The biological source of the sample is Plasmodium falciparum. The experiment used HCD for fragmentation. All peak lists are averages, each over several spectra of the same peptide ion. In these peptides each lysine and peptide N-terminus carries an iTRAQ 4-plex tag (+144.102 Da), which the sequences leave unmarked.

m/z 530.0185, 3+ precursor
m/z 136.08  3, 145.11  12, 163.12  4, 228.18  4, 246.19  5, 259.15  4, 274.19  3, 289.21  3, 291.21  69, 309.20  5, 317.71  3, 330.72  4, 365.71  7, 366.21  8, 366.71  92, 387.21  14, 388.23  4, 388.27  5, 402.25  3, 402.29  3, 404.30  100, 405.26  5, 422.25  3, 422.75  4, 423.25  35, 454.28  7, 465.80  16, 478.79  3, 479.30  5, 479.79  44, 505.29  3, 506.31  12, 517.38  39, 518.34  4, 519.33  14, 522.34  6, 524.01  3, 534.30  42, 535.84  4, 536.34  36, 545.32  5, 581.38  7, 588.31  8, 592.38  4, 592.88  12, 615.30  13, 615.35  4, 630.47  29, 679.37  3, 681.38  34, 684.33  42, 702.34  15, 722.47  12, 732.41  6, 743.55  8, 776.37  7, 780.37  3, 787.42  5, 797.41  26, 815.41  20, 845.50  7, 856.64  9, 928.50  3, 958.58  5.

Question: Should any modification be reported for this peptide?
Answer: No reportable modification.

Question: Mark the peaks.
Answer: 145.11: cleaved tag; 274.19: y1-NH3; 291.21: y1; 309.20: b3++; 366.71: b4++; 388.23: KD internal; 402.25: EK internal; 404.30: y2; 423.25: b5++; 479.79: b6++; 517.38: y3; 524.01: p-H2O+++; 536.34: b7++; 592.88: b8++; 630.47: y4; 732.41: b4; 743.55: y5; 845.50: b5; 856.64: y6; 958.58: b6

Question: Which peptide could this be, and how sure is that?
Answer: AEKDLLLLLK
Posterior probability: 0.99

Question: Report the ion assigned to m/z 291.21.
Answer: m/z 291.21 is assigned as y1, that is, the last residue (K), charge 1+.